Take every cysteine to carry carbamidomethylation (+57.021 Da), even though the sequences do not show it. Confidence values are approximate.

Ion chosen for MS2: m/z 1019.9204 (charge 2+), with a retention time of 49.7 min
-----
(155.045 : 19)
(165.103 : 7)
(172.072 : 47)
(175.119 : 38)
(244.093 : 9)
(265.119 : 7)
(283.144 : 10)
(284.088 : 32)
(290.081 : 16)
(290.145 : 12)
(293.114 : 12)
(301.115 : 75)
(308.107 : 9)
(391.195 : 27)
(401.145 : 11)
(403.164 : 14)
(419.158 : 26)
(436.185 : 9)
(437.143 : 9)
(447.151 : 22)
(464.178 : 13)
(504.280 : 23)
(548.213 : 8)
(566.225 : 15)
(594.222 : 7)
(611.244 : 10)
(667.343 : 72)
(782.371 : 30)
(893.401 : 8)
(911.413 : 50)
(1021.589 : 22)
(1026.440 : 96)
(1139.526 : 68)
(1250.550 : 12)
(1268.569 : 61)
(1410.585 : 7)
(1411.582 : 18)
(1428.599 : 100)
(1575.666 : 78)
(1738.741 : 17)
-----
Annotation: 175.12 y(1), 290.15 y(2), 391.20 y(3), 504.28 y(4), 667.34 y(5), 782.37 y(6), 911.41 y(7), 1026.44 y(8), 1139.53 y(9), 1268.57 y(10), 1428.60 y(11), 1575.67 y(12), 1738.74 y(13), 172.07 b(2), 301.12 b(3), 464.18 b(4), 611.24 b(5), 893.40 y(7)-H2O, 1250.55 y(10)-H2O, 1410.59 y(11)-H2O, 1411.58 y(11)-NH3, 155.05 b(2)-NH3, 284.09 b(3)-NH3, 447.15 b(4)-NH3, 594.22 b(5)-NH3, 436.19 a(4), 244.09 internal NE, 265.12 internal EY-CO, 290.08 internal CE, 293.11 internal EY, 308.11 internal FC, 403.16 internal CEI
Ranking:
  GNEYFCEIDEDYLTDR [0.99]
Mods: only the fixed ones
Formula: C87H123N21O34S
Calculated mass: 2037.8262 Da
Precursor mass error: +0.0 ppm
Share of listed intensity explained: 90%
Bonds covered: 14 of 15
Source protein: Casein kinase II subunit beta (FUG_LOCUS580561, A0A4E9ENM7)
Residues: 25-40
Residues whose order the peaks leave open: G1-N2

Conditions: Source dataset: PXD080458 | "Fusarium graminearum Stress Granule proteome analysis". Organism: Fusarium graminearum. Recorded for this sample: extract: stress granule-enriched fraction. The proteins were cleaved with trypsin. The data come from Q Exactive.